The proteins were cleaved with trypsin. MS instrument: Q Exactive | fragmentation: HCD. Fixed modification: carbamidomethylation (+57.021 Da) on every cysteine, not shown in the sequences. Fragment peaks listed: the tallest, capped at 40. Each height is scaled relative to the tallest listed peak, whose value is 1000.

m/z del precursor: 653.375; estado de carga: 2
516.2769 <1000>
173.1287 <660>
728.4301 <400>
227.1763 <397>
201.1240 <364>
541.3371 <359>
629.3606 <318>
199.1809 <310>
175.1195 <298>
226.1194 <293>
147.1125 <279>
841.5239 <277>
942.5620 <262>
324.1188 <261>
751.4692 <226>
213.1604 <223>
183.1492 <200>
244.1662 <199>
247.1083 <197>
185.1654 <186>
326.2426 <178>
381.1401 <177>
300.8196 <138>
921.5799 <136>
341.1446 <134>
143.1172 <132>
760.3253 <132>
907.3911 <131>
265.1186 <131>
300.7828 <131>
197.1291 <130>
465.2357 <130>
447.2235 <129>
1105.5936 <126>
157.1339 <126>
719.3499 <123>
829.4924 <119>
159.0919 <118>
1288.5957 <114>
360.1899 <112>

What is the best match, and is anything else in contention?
{"SLYTLVLPQGSK": "99%"}

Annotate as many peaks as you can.
147.1125 [y1] | 173.1287 [a2] | 185.1654 [LV-CO internal] | 201.1240 [b2] | 213.1604 [LV internal] | 226.1194 [PQ internal] | 247.1083 [YT-H2O internal] | 265.1186 [YT internal] | 326.2426 [LVL internal] | 447.2235 [b4-H2O] | 465.2357 [b4] | 516.2769 [y5] | 629.3606 [y6] | 728.4301 [y7] | 841.5239 [y8] | 942.5620 [y9]

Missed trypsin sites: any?
No missed sites.

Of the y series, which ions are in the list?
y1, y5, y6, y7, y8 and y9.

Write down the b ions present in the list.
b2 and b4.